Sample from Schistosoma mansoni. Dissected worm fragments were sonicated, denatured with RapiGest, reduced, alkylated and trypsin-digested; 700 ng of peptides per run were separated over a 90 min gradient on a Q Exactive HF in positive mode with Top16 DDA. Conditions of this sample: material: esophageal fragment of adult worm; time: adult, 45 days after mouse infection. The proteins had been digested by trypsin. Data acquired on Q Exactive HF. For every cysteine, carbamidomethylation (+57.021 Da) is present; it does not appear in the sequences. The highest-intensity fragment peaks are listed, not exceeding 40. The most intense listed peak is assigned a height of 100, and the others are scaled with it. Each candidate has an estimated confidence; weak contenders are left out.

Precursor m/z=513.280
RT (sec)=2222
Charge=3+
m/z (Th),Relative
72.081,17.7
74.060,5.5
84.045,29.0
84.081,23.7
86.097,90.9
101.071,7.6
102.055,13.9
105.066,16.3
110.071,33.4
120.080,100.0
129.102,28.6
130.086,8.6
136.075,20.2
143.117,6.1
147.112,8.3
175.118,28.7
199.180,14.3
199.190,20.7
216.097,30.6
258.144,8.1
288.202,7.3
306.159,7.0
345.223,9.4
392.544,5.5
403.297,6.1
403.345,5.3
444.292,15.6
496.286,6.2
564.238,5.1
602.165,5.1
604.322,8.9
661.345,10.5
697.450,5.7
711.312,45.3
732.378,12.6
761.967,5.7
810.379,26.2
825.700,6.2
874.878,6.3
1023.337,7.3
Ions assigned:
  175.12 y1+ +R
  345.22 y3+ +IG
  444.29 y4+ +V
  604.32 y5+ +C
  661.35 y6+ +G
  732.38 y7+ +A
  199.18 a2+
  72.08 imm V
  84.05 imm Q-NH3
  86.10 imm L/I
  101.07 imm Q
  110.07 imm H
Suggested sequence: LLVHQSQAGCVIGR
Match probability: 0.90
PTMs: only the fixed ones; Molecular formula: C65H112N22O19S; Monoisotopic mass: 1536.8195 Da; From protein: Putative heterogeneous nuclear ribonucleoprotein k (G4VAG9); Location: 86-99; Order taken from the database: L1-Q7, I12-G13